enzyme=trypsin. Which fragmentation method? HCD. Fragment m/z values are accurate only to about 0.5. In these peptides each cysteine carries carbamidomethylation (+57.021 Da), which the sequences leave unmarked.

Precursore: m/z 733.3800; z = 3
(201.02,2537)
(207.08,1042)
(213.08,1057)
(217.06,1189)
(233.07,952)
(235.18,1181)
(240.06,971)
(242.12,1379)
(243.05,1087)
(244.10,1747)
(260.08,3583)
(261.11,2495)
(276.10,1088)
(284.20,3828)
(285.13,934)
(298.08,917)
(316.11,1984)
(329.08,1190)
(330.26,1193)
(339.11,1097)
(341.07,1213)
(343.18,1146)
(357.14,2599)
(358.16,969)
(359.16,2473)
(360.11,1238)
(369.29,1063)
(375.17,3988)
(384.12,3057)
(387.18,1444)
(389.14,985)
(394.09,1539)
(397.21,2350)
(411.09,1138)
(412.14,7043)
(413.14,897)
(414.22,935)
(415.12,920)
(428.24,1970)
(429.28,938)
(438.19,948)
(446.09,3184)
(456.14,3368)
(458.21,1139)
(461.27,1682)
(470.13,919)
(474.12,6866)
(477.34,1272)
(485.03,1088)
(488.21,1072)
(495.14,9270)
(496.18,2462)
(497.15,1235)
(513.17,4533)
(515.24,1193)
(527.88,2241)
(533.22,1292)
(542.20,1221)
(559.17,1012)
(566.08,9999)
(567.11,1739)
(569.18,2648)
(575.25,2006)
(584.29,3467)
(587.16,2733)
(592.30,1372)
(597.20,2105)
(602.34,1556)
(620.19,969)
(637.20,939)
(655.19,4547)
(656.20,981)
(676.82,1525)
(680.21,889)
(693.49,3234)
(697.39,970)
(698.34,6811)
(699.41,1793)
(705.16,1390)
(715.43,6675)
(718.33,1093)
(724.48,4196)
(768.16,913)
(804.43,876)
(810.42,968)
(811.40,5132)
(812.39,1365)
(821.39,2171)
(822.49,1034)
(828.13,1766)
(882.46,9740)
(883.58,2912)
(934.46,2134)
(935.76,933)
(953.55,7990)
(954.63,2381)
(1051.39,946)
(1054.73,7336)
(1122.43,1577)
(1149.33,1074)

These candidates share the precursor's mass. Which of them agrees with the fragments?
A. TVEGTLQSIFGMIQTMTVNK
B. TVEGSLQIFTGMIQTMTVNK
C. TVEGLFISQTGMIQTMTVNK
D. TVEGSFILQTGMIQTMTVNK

TVEGSLQIFTGMIQTMTVNK, option B.

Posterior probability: 99%
Labelled peaks: b2 (201.02); b3 (330.26); b4 (387.18); b5-H2O (456.14); y4 (461.27); b5 (474.12); b6 (587.16); y5 (592.30); y6 (693.49); b7-NH3 (698.34); b7-NH3 isotope (699.41); b7 (715.43); b8-H2O (810.42); y7 (821.39); y7 isotope (822.49); y8 (934.46); y10 (1122.43)